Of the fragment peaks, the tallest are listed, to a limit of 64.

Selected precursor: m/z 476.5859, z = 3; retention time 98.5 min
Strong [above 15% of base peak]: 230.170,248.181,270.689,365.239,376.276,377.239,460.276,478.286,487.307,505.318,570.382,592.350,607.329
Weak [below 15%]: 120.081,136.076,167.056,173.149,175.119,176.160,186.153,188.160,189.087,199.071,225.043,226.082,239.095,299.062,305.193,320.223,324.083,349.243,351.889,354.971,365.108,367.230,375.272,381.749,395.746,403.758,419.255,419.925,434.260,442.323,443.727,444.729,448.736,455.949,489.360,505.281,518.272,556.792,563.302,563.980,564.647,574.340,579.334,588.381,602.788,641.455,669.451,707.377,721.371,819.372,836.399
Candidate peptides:
- (tmt)-FTENDSEK(tmt) | 0.99
PTMs: a TMT 6/10/11-plex tag on the N-terminus and a TMT 6/10/11-plex tag on K8
Monoisotopic mass: 1426.7346 Da
Precursor mass error: +0.9 ppm
Explained intensity: 55%
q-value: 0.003
Precursor neutral mass: 1426.736 Da
Order taken from the database: none
Interpreted peaks: 376.276 -> y1, 230.170 -> whole tag, 505.318 -> y2, 377.239 -> b1, 607.329 -> b3, 478.286 -> b2, 460.276 -> b2-H2O, 592.350 -> y3, 487.307 -> y2-H2O, 836.399 -> b5, 579.334 -> a3, 349.243 -> a1, 721.371 -> b4, 574.340 -> y3-H2O, 120.081 -> immonium F, 819.372 -> b5-NH3, 707.377 -> y4

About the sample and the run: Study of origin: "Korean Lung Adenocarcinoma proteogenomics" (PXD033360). Sample from Homo sapiens. Experimental condition: material: lung tissue; clinical group: never-smoker lung adenocarcinoma without EGFR or ALK alteration; extract: tryptic peptides, high-pH reversed-phase fraction, global proteome; fraction: 3. The protease here was trypsin. Setup: Q Exactive, HCD.